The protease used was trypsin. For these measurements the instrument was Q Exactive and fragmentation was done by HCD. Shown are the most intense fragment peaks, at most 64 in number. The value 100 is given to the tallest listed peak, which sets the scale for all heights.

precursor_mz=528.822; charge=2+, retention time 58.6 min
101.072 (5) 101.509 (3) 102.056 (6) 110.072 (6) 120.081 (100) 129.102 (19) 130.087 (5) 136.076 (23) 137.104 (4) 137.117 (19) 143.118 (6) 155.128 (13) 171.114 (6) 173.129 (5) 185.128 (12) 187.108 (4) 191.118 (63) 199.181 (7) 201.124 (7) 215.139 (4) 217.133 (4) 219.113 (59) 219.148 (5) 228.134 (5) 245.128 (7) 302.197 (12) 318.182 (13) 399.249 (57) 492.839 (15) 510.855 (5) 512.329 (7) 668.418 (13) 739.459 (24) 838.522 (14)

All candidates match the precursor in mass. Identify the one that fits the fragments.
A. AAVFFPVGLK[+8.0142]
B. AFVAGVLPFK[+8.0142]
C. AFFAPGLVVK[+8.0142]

B (AFVAGVLPFK[+8.0142]).

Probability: 0.99
Peaks accounted for: {"Imm-F": 120.081, "y(1)-H2O": 137.117, "int VA-CO": 143.118, "y(1)": 155.128, "int VA": 171.114, "a(2)": 191.118, "int PF-CO": 217.133, "b(2)": 219.113, "int VAG": 228.134, "int PF": 245.128, "y(2)": 302.197, "b(3)": 318.182, "y(3)": 399.249, "y(4)": 512.329, "y(6)": 668.418, "y(7)": 739.459, "y(8)": 838.522}